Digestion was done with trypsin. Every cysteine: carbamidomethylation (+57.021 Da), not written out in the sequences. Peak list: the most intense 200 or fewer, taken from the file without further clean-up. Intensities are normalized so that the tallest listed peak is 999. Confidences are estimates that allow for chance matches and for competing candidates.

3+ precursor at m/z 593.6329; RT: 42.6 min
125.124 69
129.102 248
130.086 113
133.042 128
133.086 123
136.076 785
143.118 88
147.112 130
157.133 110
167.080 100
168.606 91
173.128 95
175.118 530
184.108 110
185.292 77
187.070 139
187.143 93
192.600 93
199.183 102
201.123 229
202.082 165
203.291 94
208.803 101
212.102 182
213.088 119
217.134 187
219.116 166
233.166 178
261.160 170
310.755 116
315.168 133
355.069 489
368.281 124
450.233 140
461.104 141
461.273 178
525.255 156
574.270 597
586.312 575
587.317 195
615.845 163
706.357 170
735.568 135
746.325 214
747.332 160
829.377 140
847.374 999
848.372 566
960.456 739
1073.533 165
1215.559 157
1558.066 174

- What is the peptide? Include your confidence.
  FPNSLFIITGDHFDR
Posterior probability: 0.99

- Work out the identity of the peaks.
  * 175.118 = y1
* 217.134 = a2
* 219.116 = y3²⁺
* 315.168 = int NSL
* 461.273 = int SLFI
* 574.270 = y4
* 706.357 = b6
* 746.325 = y6
* 747.332 = y6 13C
* 829.377 = y7-H2O
* 847.374 = y7
* 848.372 = y7 13C
* 960.456 = y8
* 1073.533 = y9

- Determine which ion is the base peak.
  The ion y7 gives the peak at m/z 847.374; it corresponds to the last 7 residues (TGDHFDR), charge 1+.

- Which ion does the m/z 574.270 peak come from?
  m/z 574.270 is assigned as y4, that is, the last 4 residues (HFDR), charge 1+.

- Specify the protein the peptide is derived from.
  Phosphatidylglycerol--membrane-oligosaccharide glycerophosphotransferase (BB406_07010, A0AAE5U854, Helicobacter pylori), residues 524 to 538; the same sequence is also encoded elsewhere (other genes: 34).